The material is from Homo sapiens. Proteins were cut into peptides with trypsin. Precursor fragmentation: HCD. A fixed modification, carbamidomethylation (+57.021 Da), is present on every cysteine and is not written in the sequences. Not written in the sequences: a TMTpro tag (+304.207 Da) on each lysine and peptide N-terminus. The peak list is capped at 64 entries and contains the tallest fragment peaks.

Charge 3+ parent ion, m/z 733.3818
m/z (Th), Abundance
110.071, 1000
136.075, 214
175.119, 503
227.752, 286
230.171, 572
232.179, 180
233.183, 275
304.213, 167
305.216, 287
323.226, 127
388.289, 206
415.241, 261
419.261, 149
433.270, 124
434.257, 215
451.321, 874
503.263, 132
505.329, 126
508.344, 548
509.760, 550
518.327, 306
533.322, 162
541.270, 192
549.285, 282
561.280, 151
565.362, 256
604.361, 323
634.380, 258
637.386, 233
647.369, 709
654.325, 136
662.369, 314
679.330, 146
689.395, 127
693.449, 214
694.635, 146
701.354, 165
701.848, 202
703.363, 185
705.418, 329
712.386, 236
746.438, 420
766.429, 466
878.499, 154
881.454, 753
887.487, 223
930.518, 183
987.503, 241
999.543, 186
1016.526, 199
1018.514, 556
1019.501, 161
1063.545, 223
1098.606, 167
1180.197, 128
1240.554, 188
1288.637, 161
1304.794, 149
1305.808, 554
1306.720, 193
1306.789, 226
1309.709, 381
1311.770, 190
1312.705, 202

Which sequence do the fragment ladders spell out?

Precursor m/z = 733.3818, charge = 3+, neutral mass = 2197.124 Da.

The y ions, taken from the C-terminus, build up from water plus a proton (19.018):
y1 451.321: +432.303 = K(+304.21)
y2 508.344: +57.023 = G
y3 637.386: +129.042 = E
y4 766.429: +129.043 = E
y5 881.454: +115.025 = D
y6 1018.514: +137.060 = H
MH+ exceeds the last y ion by 1179.62, corresponding to unidentified residues

Series: b; read from: N-terminus; start: a proton (1.007):
b1 419.261: +418.254 = N with the terminal +304.21
b2 518.327: +99.066 = V
b3 647.369: +129.042 = E
b4 746.438: +99.069 = V

b 746.438 plus y 1018.514 differs from the neutral mass plus two protons by 434.19 = unidentified residues

These steps get as far as NVEV[434.19 Da]HDEEGK, leaving the gaps open.

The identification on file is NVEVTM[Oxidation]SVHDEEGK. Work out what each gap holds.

434.19 = TM[Oxidation]SV (calculated 434.184)
The whole peptide comes to 2197.118 Da, against 2197.124 measured.

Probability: 99%
Peak assignments: 110.07 imm(H); 451.32 y1; 881.45 y5; 647.37 b3; 1018.51 y6; 509.76 y6^2; 508.34 y2; 766.43 y4; 746.44 b4; 518.33 b2; 305.22 cleaved tag; 637.39 y3; 1063.55 b7-18; 930.52 b6-64; 419.26 b1